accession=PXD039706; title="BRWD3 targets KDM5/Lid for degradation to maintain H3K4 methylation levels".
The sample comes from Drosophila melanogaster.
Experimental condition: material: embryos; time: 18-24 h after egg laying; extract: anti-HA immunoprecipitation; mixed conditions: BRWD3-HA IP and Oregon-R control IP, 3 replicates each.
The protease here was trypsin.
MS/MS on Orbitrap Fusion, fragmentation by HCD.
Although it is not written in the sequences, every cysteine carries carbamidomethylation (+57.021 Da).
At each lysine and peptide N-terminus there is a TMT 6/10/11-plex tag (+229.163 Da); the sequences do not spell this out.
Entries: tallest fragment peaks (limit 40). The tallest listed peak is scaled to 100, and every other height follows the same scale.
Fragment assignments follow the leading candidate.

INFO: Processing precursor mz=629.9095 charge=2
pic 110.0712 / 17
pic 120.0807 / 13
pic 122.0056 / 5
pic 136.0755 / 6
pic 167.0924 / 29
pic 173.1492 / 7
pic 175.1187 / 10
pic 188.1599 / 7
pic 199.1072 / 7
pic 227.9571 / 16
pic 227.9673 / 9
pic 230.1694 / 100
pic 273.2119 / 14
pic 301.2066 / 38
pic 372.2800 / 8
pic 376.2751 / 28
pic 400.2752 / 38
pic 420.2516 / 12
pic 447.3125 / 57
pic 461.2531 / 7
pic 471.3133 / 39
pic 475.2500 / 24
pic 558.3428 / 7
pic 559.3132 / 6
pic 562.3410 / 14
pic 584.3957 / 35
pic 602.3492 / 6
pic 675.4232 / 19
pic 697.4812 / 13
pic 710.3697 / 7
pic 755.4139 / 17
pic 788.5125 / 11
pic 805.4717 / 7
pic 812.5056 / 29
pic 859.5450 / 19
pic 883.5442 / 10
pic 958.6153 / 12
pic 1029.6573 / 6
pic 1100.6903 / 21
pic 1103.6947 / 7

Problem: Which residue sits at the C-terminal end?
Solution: Lysine (K).

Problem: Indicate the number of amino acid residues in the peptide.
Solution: It has 8 residues.

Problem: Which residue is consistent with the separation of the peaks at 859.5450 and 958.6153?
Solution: The spacing comes out at 99.0703. That corresponds to valine (V), residue mass 99.0684.

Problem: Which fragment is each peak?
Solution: cleaved tag 230.1694; a1 273.2119; b1 301.2066; a2 372.2800; y1 376.2751; b2 400.2752; y2 447.3125; b3 471.3133; y3 562.3410; b4 584.3957; y4 675.4232; b5 697.4812; y5 788.5125; b6 812.5056; y6 859.5450; b7 883.5442; y7 958.6153

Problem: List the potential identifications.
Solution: AVALLN(+0.98)AK, probability 0.99

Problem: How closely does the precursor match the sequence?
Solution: The calculated m/z comes out at 629.9104, for an error of -1.4 ppm.

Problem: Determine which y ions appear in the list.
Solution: y1, y2, y3, y4, y5, y6 and y7.

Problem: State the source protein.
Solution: IP17216p (RpL23a, A1A6X4), residues 128 to 135.